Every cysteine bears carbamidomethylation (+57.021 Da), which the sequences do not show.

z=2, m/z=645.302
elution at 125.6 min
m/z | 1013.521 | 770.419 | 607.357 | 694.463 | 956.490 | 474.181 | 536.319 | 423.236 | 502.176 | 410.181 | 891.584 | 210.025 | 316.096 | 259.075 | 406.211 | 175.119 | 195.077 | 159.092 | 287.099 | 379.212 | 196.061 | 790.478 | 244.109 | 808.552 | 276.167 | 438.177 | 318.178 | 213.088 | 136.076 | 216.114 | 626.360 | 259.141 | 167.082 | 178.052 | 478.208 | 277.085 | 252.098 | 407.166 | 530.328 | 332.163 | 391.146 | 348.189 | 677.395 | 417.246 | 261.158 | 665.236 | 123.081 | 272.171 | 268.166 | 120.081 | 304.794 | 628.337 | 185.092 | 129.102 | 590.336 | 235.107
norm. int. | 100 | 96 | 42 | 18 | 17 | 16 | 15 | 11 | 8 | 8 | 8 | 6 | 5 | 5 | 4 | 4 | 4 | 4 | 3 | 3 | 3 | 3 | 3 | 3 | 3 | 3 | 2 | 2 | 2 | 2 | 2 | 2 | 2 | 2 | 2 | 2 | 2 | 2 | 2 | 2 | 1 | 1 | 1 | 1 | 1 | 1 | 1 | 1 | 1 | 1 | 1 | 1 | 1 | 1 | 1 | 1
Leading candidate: EM[Oxidation]GWYALFTR (prob. 0.99)
PTMs: oxidation on M2
Formula: C60H84N14O16S
Intensity explained: 72%
Bonds covered: 7 of 9
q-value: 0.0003
Protein's organism: Chlamydomonas reinhardtii
Measured neutral mass: 1288.589 Da
Residues whose order the peaks leave open: E1-M2, G3-W4
Fragment ions:
- y8, 1013.521
- y6, 770.419
- y5, 607.357
- y4, 536.319
- y3, 423.236
- b4-H2O, 502.176
- b3-H2O, 316.096
- b2-H2O, 259.075
- y3-NH3, 406.211
- y1, 175.119
- Imm-W, 159.092
- internal GW, 244.109
- y2, 276.167
- b2-CH4SO, 213.088
- Imm-Y, 136.076
- internal GW-CO, 216.114
- y2-NH3, 259.141
- internal GWYA, 478.208
- b2, 277.085
- internal M[Oxidation]GW, 391.146
- internal LF, 261.158
- b5-H2O, 665.236
- Imm-F, 120.081
- internal YA, 235.107

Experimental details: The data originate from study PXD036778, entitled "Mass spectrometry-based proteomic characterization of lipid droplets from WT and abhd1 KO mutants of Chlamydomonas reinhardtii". Species sampled: Chlamydomonas reinhardtii. Recorded for this sample: material: isolated lipid droplets; treatment: nitrogen starvation; genotype: abhd1-2 knockout. The peptides come from proteins digested with trypsin. Recorded on Q Exactive HF.